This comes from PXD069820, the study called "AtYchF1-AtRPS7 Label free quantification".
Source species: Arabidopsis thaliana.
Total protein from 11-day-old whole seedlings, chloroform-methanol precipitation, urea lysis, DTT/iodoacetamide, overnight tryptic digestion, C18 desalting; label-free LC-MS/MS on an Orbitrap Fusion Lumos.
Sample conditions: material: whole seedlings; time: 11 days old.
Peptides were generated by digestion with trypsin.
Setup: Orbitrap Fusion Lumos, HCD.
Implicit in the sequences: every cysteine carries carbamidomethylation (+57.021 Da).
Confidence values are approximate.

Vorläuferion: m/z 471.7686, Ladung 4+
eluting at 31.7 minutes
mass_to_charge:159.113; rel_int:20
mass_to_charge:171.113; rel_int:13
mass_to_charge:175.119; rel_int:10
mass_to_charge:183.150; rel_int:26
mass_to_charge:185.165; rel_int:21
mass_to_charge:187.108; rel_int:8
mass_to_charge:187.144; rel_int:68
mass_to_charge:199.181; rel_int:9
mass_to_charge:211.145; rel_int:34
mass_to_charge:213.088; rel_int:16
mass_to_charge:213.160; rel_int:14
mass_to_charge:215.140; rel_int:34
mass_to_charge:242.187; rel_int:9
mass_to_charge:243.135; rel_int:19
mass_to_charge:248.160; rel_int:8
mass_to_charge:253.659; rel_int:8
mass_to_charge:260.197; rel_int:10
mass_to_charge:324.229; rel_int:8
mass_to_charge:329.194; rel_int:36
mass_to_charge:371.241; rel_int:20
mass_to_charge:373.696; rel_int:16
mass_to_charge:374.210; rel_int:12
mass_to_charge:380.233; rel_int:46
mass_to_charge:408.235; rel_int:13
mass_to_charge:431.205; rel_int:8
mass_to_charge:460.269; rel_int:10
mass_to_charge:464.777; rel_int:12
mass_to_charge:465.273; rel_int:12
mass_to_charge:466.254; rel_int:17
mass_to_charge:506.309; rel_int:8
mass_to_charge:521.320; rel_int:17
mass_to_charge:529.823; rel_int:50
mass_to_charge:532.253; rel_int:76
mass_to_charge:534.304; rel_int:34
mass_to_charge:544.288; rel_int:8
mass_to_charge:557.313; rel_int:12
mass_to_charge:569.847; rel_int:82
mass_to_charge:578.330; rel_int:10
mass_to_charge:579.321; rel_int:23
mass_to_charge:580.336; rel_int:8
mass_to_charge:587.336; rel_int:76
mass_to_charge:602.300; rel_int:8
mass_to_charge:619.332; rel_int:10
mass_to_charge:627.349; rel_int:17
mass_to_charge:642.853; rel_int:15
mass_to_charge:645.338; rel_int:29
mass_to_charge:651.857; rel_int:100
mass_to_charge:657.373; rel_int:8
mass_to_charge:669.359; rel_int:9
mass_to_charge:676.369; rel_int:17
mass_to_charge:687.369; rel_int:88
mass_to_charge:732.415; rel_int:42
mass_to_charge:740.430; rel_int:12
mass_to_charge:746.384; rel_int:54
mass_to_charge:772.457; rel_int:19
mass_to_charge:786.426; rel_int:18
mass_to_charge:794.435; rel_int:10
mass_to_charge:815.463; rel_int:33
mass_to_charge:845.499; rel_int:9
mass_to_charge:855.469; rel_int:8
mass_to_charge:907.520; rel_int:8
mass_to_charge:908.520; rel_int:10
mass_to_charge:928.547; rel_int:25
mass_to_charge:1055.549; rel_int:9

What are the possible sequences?
1. TIRYPDPLIKPNDTIK (prob. 99%)

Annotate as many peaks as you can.
187.14 (a2); 215.14 (b2); 242.19 (y2-H2O); 260.20 (y2); 324.23 (internal-PLI); 371.24 (b3); 373.70 (b6 2+); 380.23 (y10 3+); 408.24 (y7 2+); 464.78 (y8 2+); 506.31 (a4); 521.32 (y9 2+); 532.25 (internal-RYPD); 534.30 (b4); 557.31 (y14 3+); 569.85 (y10 2+); 669.36 (y6-H2O); 687.37 (y6); 746.38 (b6); 815.46 (y7); 928.55 (y8)